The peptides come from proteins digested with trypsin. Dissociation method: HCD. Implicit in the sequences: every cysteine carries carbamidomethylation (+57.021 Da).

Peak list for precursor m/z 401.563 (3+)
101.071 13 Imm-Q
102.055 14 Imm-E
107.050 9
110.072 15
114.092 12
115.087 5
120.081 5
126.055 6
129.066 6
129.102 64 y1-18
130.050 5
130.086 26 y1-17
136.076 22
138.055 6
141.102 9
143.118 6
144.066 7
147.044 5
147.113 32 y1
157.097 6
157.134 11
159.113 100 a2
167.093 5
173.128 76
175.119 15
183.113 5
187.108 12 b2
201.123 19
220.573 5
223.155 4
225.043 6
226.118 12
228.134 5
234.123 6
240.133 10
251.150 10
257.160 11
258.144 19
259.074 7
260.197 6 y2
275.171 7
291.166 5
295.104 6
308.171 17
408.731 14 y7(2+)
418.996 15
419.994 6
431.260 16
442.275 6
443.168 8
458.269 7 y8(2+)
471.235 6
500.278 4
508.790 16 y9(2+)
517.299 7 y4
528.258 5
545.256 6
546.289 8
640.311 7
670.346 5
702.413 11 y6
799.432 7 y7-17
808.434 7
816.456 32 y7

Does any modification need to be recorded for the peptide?
No, there is none to report.

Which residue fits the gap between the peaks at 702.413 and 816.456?
A difference of 114.043 is observed; it matches asparagine (N), residue mass 114.043.

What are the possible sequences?
SVTVNGKEQLK - firm, 99%

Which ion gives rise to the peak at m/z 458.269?
At m/z 458.269 the ion is y8(2+), which denotes the last 8 residues (VNGKEQLK), charge 2+.